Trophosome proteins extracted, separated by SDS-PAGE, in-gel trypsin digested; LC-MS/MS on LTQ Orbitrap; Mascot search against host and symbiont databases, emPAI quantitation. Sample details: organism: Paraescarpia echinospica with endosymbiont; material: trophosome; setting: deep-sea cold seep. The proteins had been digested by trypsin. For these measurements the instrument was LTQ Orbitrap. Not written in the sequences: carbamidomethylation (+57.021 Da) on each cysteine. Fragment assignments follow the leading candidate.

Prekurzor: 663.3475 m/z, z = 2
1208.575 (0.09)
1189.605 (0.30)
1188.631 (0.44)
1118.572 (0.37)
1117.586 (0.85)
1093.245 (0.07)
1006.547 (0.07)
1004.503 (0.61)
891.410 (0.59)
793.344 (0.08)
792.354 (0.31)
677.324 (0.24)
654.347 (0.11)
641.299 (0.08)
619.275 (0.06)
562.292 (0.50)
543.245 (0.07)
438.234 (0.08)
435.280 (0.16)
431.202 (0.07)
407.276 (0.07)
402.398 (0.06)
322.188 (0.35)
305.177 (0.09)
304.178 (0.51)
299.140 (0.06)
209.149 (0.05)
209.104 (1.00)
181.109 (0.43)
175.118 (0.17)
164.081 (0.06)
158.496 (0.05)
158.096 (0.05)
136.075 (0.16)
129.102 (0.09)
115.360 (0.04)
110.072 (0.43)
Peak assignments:
| m/z | ion |
|---|---|
| 209.104 | b2 |
| 1117.586 | y10 |
| 1004.503 | y9 |
| 891.410 | y8 |
| 304.178 | b3-H2O |
| 562.292 | y5 |
| 1188.631 | y11 |
| 181.109 | a2 |
| 110.072 | immonium H |
| 322.188 | b3 |
| 792.354 | y7 |
| 677.324 | y6 |
| 175.118 | y1 |
| 435.280 | b4 |
| 654.347 | prec-H2O++ |
| 407.276 | a4 |
First choice: HALIVDDSQTAR - high, 99%
Elemental formula: C55H92N18O20 | Calculated monoisotopic mass: 1324.6735 Da | Precursor mass error: +5.2 ppm | Matched intensity: 77% | Order not shown by the fragments: S8-A11